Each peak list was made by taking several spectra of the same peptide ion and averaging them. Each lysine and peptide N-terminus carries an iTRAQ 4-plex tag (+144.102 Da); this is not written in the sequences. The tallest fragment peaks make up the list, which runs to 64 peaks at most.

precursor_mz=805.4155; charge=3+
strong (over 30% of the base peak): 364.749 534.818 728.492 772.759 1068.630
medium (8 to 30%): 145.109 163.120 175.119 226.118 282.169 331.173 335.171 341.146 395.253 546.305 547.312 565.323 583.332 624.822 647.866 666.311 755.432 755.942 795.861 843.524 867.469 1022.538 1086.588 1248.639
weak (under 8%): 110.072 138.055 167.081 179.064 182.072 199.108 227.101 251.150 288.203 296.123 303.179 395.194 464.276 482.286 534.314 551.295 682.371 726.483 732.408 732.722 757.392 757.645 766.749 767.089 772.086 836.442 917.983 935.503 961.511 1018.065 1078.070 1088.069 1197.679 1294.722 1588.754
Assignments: 175.12 is y1 +R | 288.20 is y2 +L | 728.49 is y5 +PAK | 364.75 is y5 2+ | 843.52 is y6 +D | 1068.63 is y8 +PQ | 534.82 is y8 2+ | 1197.68 is y9 +E | 1294.72 is y10 +P | 647.87 is y10 2+ | 282.17 is b1 +H | 395.25 is b2 +L | 482.29 is b3 +S | 583.33 is b4 +T | 682.37 is y11-H3PO4 2+ | 867.47 is y15-H3PO4 2+ | 961.51 is y17-H3PO4 2+ | 464.28 is b3-H2O | 565.32 is b4-H2O | 836.44 is b7-H2O | 935.50 is b8-H2O | 1022.54 is b9-H3PO4 | 1248.64 is b11-H3PO4 | 624.82 is b11-H3PO4 2+ | 772.76 is p-H3PO4 3+ | 199.11 is TP internal | 226.12 is PQ internal | 227.10 is PE internal | 341.15 is PQD internal | 110.07 is immonium H | 145.11 is cleaved tag
ID: HLSTPSSVS(ph)PEPQDPAKLR
Assignment confidence: more likely than not, 80%
Other contenders: HLSTPS(ph)SVSPEPQDPAKLR, less likely, 10%; HLSTPSS(ph)VSPEPQDPAKLR, less likely, 10%
Too few site-determining ions to place the modification firmly.
Source protein: Rho guanine nucleotide exchange factor 12 (Arhgef12, Q8R4H2)
Location: 629-647

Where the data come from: The sample material stems from Mus musculus. Fragmentation by HCD.